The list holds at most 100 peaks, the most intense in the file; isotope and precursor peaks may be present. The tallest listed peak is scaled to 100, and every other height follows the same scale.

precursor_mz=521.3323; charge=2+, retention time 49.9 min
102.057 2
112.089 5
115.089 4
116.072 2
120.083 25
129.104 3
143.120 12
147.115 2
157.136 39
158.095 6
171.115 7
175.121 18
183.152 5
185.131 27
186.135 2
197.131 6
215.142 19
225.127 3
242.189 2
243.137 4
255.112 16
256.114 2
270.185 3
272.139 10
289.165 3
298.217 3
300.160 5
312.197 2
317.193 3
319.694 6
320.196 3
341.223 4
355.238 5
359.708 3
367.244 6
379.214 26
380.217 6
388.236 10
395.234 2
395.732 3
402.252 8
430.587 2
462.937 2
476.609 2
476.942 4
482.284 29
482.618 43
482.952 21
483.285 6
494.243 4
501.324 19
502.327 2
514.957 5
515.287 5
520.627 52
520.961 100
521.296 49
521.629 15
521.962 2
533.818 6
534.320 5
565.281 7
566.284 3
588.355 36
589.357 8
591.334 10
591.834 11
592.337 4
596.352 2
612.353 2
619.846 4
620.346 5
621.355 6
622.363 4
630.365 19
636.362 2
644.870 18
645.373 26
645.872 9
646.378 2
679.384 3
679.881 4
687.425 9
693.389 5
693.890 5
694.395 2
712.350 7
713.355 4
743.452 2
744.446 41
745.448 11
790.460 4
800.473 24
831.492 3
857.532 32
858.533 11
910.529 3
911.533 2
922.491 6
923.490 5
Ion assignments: y1 +R at 175.12, y4 +AAA at 388.24, y5 +I at 501.32, y6 +S at 588.36, y7 +V at 687.43, y8 +G at 744.45, y9 +L at 857.53, b2 +AI at 185.13, b3 +L at 298.22, b4 +G at 355.24, y1-NH3 at 158.10, a2 at 157.14, int. LGV at 270.19, imm(R-NH3) at 112.09, b2 13C at 186.14, y5 13C at 502.33, y6 13C at 589.36, y8 13C at 745.45, y9 13C at 858.53
ID: AILGVSIAAAR, 99%
Mods: none
Calculated monoisotopic mass: 1040.6342 Da
Share of listed intensity explained: 27%
Backbone bonds with an ion: 7 of 10
Protein's organism: Brochothrix thermosphacta
Precursor neutral mass: 1040.650 Da
Peptide ends: one end was not made by the enzyme
Stretches of unproven order: A1-I2

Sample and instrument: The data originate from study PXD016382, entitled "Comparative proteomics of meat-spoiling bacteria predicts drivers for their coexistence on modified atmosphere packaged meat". Recorded for this sample: material: bacterial cells; medium: meat simulation medium; time: exponential growth phase. Digestion of the proteins employed trypsin. Instrument: Q Exactive HF-X (fragmentation by HCD).